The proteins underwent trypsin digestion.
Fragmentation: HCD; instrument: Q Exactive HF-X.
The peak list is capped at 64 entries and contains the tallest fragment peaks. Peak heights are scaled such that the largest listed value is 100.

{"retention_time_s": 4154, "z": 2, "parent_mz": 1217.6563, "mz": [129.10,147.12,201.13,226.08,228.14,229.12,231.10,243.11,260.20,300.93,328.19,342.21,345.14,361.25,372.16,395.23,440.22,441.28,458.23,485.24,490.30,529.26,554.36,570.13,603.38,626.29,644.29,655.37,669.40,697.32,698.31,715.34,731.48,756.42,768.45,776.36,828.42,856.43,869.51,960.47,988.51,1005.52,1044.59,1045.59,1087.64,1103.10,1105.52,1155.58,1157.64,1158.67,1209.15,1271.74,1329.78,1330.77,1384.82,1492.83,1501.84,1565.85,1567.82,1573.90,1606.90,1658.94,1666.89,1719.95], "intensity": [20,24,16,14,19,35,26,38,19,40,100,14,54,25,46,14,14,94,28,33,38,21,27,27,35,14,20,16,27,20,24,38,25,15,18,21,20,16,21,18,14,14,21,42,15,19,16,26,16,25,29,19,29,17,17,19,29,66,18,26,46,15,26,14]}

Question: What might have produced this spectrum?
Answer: TENLADAINYIENELKIETLK
Certainty: 99%

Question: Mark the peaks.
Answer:
129.10	y1-H2O
147.12	y1
231.10	b2
260.20	y2
345.14	b3
361.25	y3
440.22	b4-H2O
458.23	b4
490.30	y4
529.26	b5
603.38	y5
626.29	b6-H2O
644.29	b6
697.32	b7-H2O
698.31	b7-NH3
715.34	b7
731.48	y6
828.42	b8
1045.59	y18(2+)
1087.64	y9
1105.52	b10
1209.15	parent-NH3(2+)
1329.78	y11
1492.83	y12
1606.90	y13
1719.95	y14

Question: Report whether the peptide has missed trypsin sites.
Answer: Yes, 1; the enzyme did not cut after K16.